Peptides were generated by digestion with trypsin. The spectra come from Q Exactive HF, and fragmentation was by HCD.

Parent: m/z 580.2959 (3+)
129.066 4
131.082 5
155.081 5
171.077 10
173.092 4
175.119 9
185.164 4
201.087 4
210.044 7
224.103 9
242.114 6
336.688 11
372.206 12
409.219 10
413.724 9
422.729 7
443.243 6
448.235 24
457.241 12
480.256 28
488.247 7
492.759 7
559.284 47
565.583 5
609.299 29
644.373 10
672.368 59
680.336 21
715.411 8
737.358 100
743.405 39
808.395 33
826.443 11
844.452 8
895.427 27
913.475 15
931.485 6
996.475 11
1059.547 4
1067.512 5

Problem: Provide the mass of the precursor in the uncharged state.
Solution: That works out to 1737.866 Da: (m/z − 1.00728) × 3.

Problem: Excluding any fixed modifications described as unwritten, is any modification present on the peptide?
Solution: None.

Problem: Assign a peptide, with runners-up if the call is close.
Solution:
* RTTEAIATSAGAEASFR | 0.99

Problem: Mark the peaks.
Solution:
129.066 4 int AG
131.082 5 ?
155.081 5 int AT-H2O
171.077 10 ?
173.092 4 int AT
175.119 9 y1
185.164 4 ?
201.087 4 int EA
210.044 7 ?
224.103 9 ?
242.114 6 ?
336.688 11 b6²⁺
372.206 12 b7²⁺
409.219 10 y3
413.724 9 b8-H2O²⁺
422.729 7 b8²⁺
443.243 6 ?
448.235 24 ?
457.241 12 b9-H2O²⁺
480.256 28 y4
488.247 7 b4
492.759 7 b10-H2O²⁺
559.284 47 b5
565.583 5 ?
609.299 29 y5
644.373 10 a6
672.368 59 b6
680.336 21 y6
715.411 8 a7
737.358 100 y7
743.405 39 b7
808.395 33 y8
826.443 11 b8-H2O
844.452 8 b8
895.427 27 y9
913.475 15 b9-H2O
931.485 6 b9
996.475 11 y10
1059.547 4 b11
1067.512 5 y11